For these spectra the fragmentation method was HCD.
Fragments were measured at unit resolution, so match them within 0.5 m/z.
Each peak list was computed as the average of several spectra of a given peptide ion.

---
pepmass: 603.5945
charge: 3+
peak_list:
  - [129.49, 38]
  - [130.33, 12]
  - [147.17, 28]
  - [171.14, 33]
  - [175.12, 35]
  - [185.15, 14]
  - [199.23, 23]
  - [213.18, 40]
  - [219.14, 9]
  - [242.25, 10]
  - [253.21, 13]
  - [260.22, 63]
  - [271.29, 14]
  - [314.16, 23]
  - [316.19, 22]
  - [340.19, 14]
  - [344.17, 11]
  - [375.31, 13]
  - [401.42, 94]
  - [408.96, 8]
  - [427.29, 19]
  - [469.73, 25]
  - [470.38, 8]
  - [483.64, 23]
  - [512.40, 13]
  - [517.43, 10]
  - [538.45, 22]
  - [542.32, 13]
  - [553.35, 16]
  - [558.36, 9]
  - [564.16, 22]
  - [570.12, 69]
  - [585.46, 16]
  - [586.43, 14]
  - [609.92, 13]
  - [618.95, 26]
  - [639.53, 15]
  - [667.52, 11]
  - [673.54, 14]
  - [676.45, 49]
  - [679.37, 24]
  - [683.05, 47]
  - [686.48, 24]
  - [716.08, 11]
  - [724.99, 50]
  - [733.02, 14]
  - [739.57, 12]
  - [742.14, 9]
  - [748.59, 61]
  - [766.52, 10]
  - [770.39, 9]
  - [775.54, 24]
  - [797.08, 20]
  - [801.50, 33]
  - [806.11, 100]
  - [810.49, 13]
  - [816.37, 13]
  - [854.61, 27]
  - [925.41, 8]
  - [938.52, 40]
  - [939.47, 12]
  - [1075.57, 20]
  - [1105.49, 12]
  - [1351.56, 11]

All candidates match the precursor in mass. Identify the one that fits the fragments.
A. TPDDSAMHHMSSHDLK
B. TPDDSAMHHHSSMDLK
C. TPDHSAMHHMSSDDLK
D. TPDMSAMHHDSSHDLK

Best fit: D
Matches (b and y ions) = 14 for A, 13 for B, 12 for C and 21 for D.

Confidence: 99%
Interpreted peaks: 147.17 = y1 | 171.14 = a2 | 199.23 = b2 | 242.25 = y2-H2O | 260.22 = y2 | 314.16 = b3 | 375.31 = y3 | 401.42 = y7++ | 469.73 = y8++ | 512.40 = y4 | 517.43 = b14+++ | 538.45 = y9++ | 553.35 = b10-H2O++ | 570.12 = y15+++ | 639.53 = y11++ | 683.05 = y12++ | 686.48 = y6 | 739.57 = y13-H2O++ | 748.59 = y13++ | 766.52 = b14-H2O++ | 775.54 = b14++ | 797.08 = y14-H2O++ | 801.50 = y7 | 806.11 = y14++ | 854.61 = y15++ | 938.52 = y8 | 939.47 = y8 M+1 | 1075.57 = y9 | 1105.49 = b10-H2O